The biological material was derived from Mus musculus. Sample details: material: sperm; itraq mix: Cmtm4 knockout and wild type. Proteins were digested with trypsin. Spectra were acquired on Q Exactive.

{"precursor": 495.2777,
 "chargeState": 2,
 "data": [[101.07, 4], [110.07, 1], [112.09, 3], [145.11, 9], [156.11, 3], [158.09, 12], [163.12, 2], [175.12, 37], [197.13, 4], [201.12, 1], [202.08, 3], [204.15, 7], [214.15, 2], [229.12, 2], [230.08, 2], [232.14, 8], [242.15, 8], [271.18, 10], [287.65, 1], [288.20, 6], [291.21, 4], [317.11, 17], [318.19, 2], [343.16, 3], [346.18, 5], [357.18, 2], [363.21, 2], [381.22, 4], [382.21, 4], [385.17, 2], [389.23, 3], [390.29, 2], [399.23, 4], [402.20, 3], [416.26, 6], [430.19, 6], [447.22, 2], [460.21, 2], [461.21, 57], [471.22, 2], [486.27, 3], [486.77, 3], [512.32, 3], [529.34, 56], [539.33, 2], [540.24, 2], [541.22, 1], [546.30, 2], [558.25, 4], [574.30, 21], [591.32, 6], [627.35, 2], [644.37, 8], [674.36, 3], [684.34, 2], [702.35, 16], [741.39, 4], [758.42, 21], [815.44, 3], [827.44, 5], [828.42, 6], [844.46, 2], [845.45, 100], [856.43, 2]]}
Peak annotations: y1 = 175.12; y2 = 288.20; y3 = 416.26; y4 = 529.34; y5 = 644.37; y6 = 758.42; b1 = 232.14; b2 = 346.18; b3 = 461.21; b4 = 574.30; b5 = 702.35; b6 = 815.44; y1-17 = 158.09; y2-17 = 271.18; y3-17 = 399.23; y4-17 = 512.32; y5-17 = 627.35; y6-17 = 741.39; b5-18 = 684.34; a1 = 204.15; a2 = 318.19; a4 = 546.30; a5 = 674.36; precursor-18^2 = 486.27; precursor-17^2 = 486.77; int(DL-28) = 201.12; int(ND-28) = 202.08; int(LQ-28) = 214.15; int(DL) = 229.12; int(ND) = 230.08; int(LQ) = 242.15; int(NDL) = 343.16; int(DLQ) = 357.18; int(NDLQ) = 471.22; imm(Q) = 101.07; imm(R-17) = 112.09; cleaved tag = 145.11
Putative peptide: (itraq4)-SNDLQIR
How sure: high
Lower-ranked matches: -
Modifications: an iTRAQ 4-plex tag on the N-terminus; Calculated monoisotopic mass: 988.5423 Da; Explained intensity: 64%; Protein: Tektin-5 (Tekt5, G5E8A8); Taxon: Mus musculus; Observed mass: 988.541 Da; Order not shown by the fragments: none